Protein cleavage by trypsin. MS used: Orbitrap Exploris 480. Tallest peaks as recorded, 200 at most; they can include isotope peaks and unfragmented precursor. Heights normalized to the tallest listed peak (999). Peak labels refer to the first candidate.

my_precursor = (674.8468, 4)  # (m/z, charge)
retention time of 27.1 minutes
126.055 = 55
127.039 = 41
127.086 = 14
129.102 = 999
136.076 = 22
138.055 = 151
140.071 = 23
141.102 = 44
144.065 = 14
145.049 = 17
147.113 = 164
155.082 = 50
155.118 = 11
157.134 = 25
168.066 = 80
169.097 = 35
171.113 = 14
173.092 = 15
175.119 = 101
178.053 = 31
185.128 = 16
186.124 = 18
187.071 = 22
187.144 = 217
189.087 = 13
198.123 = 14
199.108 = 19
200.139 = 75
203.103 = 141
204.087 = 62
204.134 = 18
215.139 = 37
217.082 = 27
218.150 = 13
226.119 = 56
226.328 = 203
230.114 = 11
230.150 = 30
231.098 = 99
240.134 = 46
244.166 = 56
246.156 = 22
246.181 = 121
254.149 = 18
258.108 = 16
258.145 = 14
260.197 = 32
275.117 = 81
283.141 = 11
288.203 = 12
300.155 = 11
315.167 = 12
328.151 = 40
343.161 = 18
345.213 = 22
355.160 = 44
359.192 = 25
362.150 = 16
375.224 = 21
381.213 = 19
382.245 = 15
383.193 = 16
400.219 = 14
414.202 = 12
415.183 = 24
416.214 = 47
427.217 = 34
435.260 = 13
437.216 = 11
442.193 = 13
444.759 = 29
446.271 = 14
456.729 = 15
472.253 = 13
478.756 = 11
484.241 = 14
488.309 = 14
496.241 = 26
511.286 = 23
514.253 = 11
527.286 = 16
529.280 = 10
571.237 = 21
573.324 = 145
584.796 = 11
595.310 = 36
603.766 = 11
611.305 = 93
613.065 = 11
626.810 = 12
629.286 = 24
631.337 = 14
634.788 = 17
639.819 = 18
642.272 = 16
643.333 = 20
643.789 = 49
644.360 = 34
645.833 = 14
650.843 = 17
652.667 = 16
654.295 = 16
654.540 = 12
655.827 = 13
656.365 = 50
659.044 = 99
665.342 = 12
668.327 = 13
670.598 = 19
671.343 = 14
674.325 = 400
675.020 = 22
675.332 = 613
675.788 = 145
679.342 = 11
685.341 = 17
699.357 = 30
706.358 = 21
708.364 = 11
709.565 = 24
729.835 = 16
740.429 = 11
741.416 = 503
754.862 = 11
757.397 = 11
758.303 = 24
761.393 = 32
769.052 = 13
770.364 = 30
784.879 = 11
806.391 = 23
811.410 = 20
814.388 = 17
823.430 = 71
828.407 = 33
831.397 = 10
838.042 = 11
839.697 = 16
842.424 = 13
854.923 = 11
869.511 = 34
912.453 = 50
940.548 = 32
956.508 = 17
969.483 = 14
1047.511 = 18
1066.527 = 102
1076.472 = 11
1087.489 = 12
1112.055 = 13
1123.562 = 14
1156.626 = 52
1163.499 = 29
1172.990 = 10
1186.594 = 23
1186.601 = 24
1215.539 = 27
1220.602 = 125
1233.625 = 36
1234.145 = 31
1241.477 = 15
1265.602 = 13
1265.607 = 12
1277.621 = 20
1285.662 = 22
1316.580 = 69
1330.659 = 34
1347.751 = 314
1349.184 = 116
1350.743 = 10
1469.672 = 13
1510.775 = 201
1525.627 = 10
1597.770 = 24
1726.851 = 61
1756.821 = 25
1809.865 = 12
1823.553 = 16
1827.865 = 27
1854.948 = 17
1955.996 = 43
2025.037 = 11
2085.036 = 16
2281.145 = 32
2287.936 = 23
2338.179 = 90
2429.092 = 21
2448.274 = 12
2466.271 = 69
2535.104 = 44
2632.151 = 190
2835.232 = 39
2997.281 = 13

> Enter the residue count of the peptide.
25 residues in total.

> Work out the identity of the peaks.
147.113 (y1); 246.181 (y2); 375.224 (y3); 573.324 (y5); 644.360 (y6); 741.416 (y7); 869.511 (y8); 435.260 (y8++); 940.548 (y9); 1156.626 (y11); 1285.662 (y12); 643.333 (y12++); 1510.775 (y14); 1726.851 (y16); 1854.948 (y17); 1955.996 (y18); 2085.036 (y19); 2281.145 (y21); 2338.179 (y22); 2466.271 (y23); 231.098 (b2); 359.192 (b3); 416.214 (b4); 842.424 (b8); 529.280 (b10++); 1186.594 (b11); 706.358 (b13++); 514.253 (b14+++); 814.388 (b15++); 1756.821 (b16); 1827.865 (b17); 129.102 (y1-H2O); 811.410 (y15-H2O++); 854.923 (y16-H2O++); 2448.274 (y23-H2O); 496.241 (b5-NH3); 595.310 (b6-NH3); 584.796 (b11-H2O++); 1809.865 (b17-H2O); 969.483 (b18-H2O++); 203.103 (a2); 254.149 (internal GPV); 315.167 (internal EKG); 328.151 (internal PTE); 355.160 (internal EPQ); 382.245 (internal KGPV); 383.193 (internal GPVE); 427.217 (internal PVET); 442.193 (internal SEPQ); 571.237 (internal PQESE); 642.272 (internal PQESEA)

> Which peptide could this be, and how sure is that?
TEKGPVETKSEPQESEAKPAPTEVK
Conf.: almost certain

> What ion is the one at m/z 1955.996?
The ion y18 gives the peak at m/z 1955.996; it corresponds to the last 18 residues (TKSEPQESEAKPAPTEVK), charge 1+.

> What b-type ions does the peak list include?
b2, b3, b4, b8, b10, b11, b13, b14, b15, b16 and b17.

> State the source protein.
Neural cell adhesion molecule 1 (Ncam1, A0A8I6ACD2), residues 1079 to 1103.

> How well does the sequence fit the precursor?
Calculated m/z 674.8461 implies an error of +1.1 ppm.